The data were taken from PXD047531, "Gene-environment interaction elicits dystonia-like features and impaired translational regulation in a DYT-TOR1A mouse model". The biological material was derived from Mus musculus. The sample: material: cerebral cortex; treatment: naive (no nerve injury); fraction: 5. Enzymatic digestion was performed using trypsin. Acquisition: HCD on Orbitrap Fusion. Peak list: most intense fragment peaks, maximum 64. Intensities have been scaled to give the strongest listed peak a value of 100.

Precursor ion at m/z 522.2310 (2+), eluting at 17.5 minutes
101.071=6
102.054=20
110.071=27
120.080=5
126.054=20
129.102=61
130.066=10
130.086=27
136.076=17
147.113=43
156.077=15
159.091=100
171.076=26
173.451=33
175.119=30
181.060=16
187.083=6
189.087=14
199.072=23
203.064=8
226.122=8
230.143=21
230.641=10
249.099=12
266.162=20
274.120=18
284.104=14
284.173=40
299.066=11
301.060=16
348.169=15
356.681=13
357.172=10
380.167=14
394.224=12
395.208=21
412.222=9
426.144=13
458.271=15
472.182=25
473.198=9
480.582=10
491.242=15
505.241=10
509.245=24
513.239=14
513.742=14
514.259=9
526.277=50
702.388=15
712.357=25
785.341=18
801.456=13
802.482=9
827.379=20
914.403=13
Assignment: ESDWNQHK
Confidence: confident
Monoisotopic mass: 1042.4468 Da; Mass error: +0.6 ppm; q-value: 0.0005; From protein: Myc box-dependent-interacting protein 1 (Bin1, O08539); Species: Mus musculus; Neutral mass: 1042.447 Da
Labelled peaks:
101.071=6 = imm Q
102.054=20 = a1
110.071=27 = imm H
120.080=5 = ?
126.054=20 = ?
129.102=61 = y1-H2O
130.066=10 = ?
130.086=27 = y1-NH3
136.076=17 = ?
147.113=43 = y1
156.077=15 = ?
159.091=100 = imm W
171.076=26 = ?
173.451=33 = ?
175.119=30 = ?
181.060=16 = ?
187.083=6 = ?
189.087=14 = a2
199.072=23 = b2-H2O
203.064=8 = internal SD
226.122=8 = ?
230.143=21 = ?
230.641=10 = ?
249.099=12 = ?
266.162=20 = y2-H2O
274.120=18 = ?
284.104=14 = ?
284.173=40 = y2
299.066=11 = ?
301.060=16 = ?
348.169=15 = y5-NH3(2+)
356.681=13 = y5(2+)
357.172=10 = ?
380.167=14 = internal NQH
394.224=12 = ?
395.208=21 = y3-NH3
412.222=9 = y3
426.144=13 = ?
458.271=15 = ?
472.182=25 = ?
473.198=9 = ?
480.582=10 = ?
491.242=15 = ?
505.241=10 = ?
509.245=24 = y4-NH3
513.239=14 = ?
513.742=14 = ?
514.259=9 = ?
526.277=50 = y4
702.388=15 = ?
712.357=25 = y5
785.341=18 = ?
801.456=13 = ?
802.482=9 = ?
827.379=20 = y6
914.403=13 = y7